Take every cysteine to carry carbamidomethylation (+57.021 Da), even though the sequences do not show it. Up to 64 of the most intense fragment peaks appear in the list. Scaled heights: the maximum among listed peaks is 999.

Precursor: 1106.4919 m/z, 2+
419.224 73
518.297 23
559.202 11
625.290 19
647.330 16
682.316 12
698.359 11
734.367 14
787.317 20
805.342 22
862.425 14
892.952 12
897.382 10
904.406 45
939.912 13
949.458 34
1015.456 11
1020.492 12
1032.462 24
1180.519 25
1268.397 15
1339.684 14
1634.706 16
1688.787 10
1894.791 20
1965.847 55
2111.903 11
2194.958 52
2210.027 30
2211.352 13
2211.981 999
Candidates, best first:
1. VFAEDQDVQCASQSEVTNGK [0.99]
Mods: only the fixed ones
Monoisotopic mass: 2210.9750 Da
Intensity explained: 84%
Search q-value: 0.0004
From protein: SWI/SNF-related matrix-associated actin-dependent regulator of chromatin subfamily A containing DEAD/H box 1 (Smarcad1, Q04692)
Location: 287-306
Protein's organism: Mus musculus
Observed mass: 2210.969 Da
Identified fragments:
419.224 73 y4
518.297 23 y5
559.202 11 unassigned
625.290 19 unassigned
647.330 16 y6
682.316 12 unassigned
698.359 11 unassigned
734.367 14 y7
787.317 20 b7-H2O
805.342 22 b7
862.425 14 y8
892.952 12 unassigned
897.382 10 unassigned
904.406 45 b8
939.912 13 unassigned
949.458 34 y9
1015.456 11 unassigned
1020.492 12 y10
1032.462 24 b9
1180.519 25 y11
1268.397 15 unassigned
1339.684 14 unassigned
1634.706 16 unassigned
1688.787 10 unassigned
1894.791 20 b17
1965.847 55 y18
2111.903 11 unassigned
2194.958 52 unassigned
2210.027 30 unassigned
2211.352 13 unassigned
2211.981 999 precursor

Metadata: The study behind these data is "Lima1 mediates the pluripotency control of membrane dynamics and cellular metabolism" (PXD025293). Sample from Mus musculus. Digestion of the proteins employed trypsin. Measurements were performed with timsTOF Pro as the instrument. The software merged each recognised isotope cluster into one peak at charge 1.